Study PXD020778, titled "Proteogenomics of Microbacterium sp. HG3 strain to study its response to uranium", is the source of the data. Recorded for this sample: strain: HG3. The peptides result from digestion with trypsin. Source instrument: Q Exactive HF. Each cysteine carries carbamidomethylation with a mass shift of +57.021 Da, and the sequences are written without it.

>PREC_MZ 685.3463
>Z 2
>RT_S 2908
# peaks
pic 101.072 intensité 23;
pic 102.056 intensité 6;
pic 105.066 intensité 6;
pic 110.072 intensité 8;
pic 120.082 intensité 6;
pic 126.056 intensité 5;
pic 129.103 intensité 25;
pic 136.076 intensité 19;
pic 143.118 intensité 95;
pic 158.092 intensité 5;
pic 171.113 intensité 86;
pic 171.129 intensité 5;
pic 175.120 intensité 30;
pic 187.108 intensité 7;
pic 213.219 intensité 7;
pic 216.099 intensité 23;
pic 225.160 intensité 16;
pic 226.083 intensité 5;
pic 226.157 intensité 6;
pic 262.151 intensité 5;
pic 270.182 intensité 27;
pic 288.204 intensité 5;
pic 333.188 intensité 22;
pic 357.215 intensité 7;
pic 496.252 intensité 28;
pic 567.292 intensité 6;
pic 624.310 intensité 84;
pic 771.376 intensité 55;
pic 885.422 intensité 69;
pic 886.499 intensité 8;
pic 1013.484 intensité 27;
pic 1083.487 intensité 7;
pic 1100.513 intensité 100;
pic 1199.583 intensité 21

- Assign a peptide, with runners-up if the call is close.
  GIVSQNFGAYASR
Confidence: 0.99

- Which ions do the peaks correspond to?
  1100.513 is y(10) | 143.118 is a(2) | 171.113 is b(2) | 624.310 is y(6) | 885.422 is y(8) | 771.376 is y(7) | 175.120 is y(1) | 496.252 is y(4) | 270.182 is b(3) | 1013.484 is y(9) | 101.072 is imm. Q | 216.099 is SQ internal | 333.188 is y(3) | 1199.583 is y(11) | 136.076 is imm. Y | 187.108 is VS internal | 1083.487 is y(10)-17 | 357.215 is b(4) | 567.292 is y(5) | 120.082 is imm. F | 262.151 is y(2) | 158.092 is y(1)-17

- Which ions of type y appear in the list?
  y1, y2, y3, y4, y5, y6, y7, y8, y9, y10 and y11.

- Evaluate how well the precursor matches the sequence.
  Error in ppm: -0.4 (calculated m/z 685.3466).

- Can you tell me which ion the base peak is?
  m/z 1100.513 is labelled y(10), which refers to the last 10 residues (SQNFGAYASR), charge 1+.

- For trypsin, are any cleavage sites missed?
  The peptide contains none.